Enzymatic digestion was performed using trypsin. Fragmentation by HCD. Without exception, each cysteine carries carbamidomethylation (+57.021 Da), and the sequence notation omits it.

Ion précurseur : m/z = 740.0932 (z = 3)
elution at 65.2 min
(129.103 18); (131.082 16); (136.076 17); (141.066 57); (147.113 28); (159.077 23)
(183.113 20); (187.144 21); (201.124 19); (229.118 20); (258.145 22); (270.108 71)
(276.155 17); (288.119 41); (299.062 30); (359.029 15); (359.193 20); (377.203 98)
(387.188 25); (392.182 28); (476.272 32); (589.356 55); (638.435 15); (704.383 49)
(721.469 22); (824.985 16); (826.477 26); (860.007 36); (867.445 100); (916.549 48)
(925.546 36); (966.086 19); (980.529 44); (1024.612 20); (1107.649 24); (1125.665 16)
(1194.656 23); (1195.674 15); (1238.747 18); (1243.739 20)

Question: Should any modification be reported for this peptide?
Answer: No, none to report.

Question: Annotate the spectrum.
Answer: 147.113 is y1 +K | 276.155 is y2 +E | 377.203 is y3 +T | 476.272 is y4 +V | 589.356 is y5 +L | 704.383 is y6 +D | 867.445 is y7 +Y | 980.529 is y8 +L | 1194.656 is y10 +TL | 860.007 is y15^2+ | 916.549 is y16^2+ +L | 966.086 is y17^2+ +V | 159.077 is b2 +GT | 288.119 is b3 +E | 387.188 is b4 +V | 826.477 is b8 | 925.546 is b9 +V | 1024.612 is b10 +V | 1125.665 is b11 +T | 1238.747 is b12 +L | 129.103 is y1-H2O | 258.145 is y2-H2O | 359.193 is y3-H2O | 141.066 is b2-H2O | 270.108 is b3-H2O | 1107.649 is b11-H2O | 131.082 is a2 | 183.113 is int. VT-H2O | 201.124 is int. VT | 229.118 is int. EV | 392.182 is int. LYD | 136.076 is imm. Y

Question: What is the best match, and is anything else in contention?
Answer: GTEVLAVRVVTLLYDLVTEK - almost certain